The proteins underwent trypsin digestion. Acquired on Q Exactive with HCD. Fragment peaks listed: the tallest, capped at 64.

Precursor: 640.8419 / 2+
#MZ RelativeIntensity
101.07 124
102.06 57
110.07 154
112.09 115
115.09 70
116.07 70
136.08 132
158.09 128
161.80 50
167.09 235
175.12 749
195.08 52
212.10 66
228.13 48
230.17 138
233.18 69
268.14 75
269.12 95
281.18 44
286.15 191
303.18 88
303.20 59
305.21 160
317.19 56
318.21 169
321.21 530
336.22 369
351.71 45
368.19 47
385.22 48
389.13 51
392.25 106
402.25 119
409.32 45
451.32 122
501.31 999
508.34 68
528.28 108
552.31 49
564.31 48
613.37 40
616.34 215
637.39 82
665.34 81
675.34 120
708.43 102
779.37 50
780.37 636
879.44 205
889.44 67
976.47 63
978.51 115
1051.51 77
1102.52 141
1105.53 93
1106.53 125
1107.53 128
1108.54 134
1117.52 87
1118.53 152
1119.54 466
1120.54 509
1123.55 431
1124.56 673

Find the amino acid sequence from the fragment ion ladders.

The precursor ion (m/z 640.8419, charge 2+) has a neutral mass of 1279.669 Da.

The y series goes from the C-terminus, and its starting value is water plus a proton (19.018):
y1 175.12: +156.10 = R
y2 303.18: +128.06 = Q
y3 402.25: +99.07 = V
y4 501.31: +99.06 = V
y5 616.34: +115.03 = D
y 889.44: +273.10 = perhaps C(+57.02) + L/I, or S + W (order unknown)
Going from the last y ion to the whole peptide (MH+): 391.24 = S with the terminal +304.21

In the b series, reading runs from the N-terminus and begins at a proton (1.007):
b1 392.25: +391.24 = S with the terminal +304.21
b 665.34: +273.09 = a gap (residues unknown)
b 780.37: +115.03 = D
b 879.44: +99.07 = V
b 978.51: +99.07 = V
Whole peptide (MH+, less water) minus the last b ion: 284.16 = perhaps Q + R (order unknown)

The steps fix [+304.2071]-S(273.09 Da)DVVQR, where a mass stands for residues that they leave open.

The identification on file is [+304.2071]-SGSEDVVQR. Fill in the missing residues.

GSE weighs 273.096, for the gap of 273.09.
Calculated mass 1279.669 Da; observed 1279.669 Da.

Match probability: 99%
Assigned peaks: 501.31 is y4, 175.12 is y1, 780.37 is b5, 616.34 is y5, 879.44 is b6, 286.15 is y2-17, 305.21 is tag ion, 158.09 is y1-17, 101.07 is imm(Q), 402.25 is y3, 978.51 is b7, 112.09 is imm(R-17), 392.25 is b1, 303.18 is y2, 665.34 is b4, 889.44 is y8, 102.06 is imm(E), 389.13 is int(GSED), 385.22 is y3-17